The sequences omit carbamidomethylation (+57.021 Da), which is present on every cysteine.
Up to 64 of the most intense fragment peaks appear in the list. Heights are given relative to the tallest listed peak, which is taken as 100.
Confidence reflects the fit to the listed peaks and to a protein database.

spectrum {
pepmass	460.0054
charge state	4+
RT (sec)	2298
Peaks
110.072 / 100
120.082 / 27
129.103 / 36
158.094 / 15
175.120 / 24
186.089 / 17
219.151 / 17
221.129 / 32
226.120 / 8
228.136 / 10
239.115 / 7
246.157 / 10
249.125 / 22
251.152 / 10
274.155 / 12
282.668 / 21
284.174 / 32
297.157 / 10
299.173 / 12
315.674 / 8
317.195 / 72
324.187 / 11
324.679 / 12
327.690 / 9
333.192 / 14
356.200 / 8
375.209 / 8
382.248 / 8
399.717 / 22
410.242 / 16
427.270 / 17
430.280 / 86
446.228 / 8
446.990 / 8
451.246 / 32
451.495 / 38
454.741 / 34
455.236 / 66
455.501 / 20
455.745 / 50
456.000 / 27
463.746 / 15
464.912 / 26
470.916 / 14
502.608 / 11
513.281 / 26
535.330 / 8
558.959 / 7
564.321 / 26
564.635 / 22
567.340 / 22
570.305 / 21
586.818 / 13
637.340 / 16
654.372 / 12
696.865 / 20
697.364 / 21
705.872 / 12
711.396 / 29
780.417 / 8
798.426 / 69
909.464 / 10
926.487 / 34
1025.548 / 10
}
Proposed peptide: KNAIHTFVQSGSHLAAR, probability 99%
Modifications: none | Elemental formula: C80H129N27O23 | Share of listed intensity explained: 82% | Protein: Catalase (CAT, P04040) | Residues: 506-522 | Residues the ladder does not order: N2-I4
Matched peaks:
110.072 imm. H
120.082 imm. F
158.094 y1-NH3
175.120 y1
186.089 int(NA)
221.129 int(TF-CO)
226.120 b2-NH3
228.136 int(VQ)
239.115 int(HT)
246.157 y2
249.125 int(TF)
251.152 int(IH)
274.155 b5-NH3²⁺
282.668 b5²⁺
284.174 y5²⁺
297.157 b3-NH3
299.173 int(NAI)
317.195 y3
324.187 b6-H2O²⁺
324.679 b6-NH3²⁺
327.690 y6²⁺
333.192 b6²⁺
356.200 y7²⁺
399.717 y8²⁺
410.242 b4-NH3
427.270 b4
430.280 y4
454.741 y9-H2O²⁺
455.236 y9-NH3²⁺
455.501 precursor-H2O⁴⁺
455.745 precursor-NH3⁴⁺
456.000 precursor-NH3⁴⁺+i
463.746 y9²⁺
470.916 y13³⁺
513.281 y10²⁺
567.340 y5
570.305 y16³⁺
586.818 y11²⁺
637.340 y12²⁺
654.372 y6
696.865 y13-H2O²⁺
697.364 y13-H2O²⁺+i
705.872 y13²⁺
711.396 y7
780.417 y8-H2O
798.426 y8
909.464 y9-NH3
926.487 y9
1025.548 y10

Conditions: Origin (species): Homo sapiens. The peptide ions were fragmented by HCD.